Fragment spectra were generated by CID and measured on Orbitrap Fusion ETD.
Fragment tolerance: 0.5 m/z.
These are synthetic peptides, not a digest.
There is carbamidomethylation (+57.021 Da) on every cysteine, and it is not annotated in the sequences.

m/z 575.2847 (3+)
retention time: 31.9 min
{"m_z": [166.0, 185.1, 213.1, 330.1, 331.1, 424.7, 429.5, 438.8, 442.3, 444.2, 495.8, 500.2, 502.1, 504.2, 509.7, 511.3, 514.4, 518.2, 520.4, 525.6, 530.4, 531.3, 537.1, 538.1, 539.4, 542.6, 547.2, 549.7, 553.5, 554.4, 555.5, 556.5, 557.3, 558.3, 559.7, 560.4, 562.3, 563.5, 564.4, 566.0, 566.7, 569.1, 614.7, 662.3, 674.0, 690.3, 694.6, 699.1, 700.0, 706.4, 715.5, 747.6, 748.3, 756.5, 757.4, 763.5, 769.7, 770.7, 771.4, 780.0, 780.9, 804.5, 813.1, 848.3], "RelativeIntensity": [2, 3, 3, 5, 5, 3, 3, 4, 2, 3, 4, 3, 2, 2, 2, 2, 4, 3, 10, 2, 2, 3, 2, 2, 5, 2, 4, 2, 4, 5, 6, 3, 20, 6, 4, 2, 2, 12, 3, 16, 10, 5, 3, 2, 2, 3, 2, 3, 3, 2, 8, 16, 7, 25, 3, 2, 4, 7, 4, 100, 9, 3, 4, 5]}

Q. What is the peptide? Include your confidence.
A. VLLDHGAGINTHSNEF (prob. 99%)

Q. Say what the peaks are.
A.
166.0: y1
185.1: a2
213.1: b2
520.4: b15^3+
715.5: b14^2+
747.6: y14-H2O^2+
756.5: y14^2+
763.5: b8
780.0: b15^2+
848.3: y7

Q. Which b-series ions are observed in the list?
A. b2, b8, b14 and b15.

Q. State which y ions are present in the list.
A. y1, y7 and y14.